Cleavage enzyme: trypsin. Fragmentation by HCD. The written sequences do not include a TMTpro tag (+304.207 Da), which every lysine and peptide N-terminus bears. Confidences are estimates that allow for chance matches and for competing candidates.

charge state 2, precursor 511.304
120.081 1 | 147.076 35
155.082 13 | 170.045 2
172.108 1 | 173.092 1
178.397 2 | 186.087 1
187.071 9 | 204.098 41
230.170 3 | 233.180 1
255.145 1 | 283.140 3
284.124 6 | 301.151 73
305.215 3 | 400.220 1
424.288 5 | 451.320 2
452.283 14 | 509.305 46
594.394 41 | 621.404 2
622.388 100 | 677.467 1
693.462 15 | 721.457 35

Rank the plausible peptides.
FGLVPGQ (confident, 99%)

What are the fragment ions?
y1 +Q = 147.076, y2 +G = 204.098, y3 +P = 301.151, y4 +V = 400.220, b1 +F = 452.283, b2 +G = 509.305, b3 +L = 622.388, b4 +V = 721.457, y2-H2O = 186.087, y2-NH3 = 187.071, y3-H2O = 283.140, y3-NH3 = 284.124, a1 = 424.288, a3 = 594.394, a4 = 693.462, int. PG = 155.082, imm F = 120.081, whole tag = 305.215

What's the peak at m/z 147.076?
m/z 147.076 is assigned as y1, that is, the last residue (Q), charge 1+.

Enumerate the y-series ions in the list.
y1, y2, y3 and y4.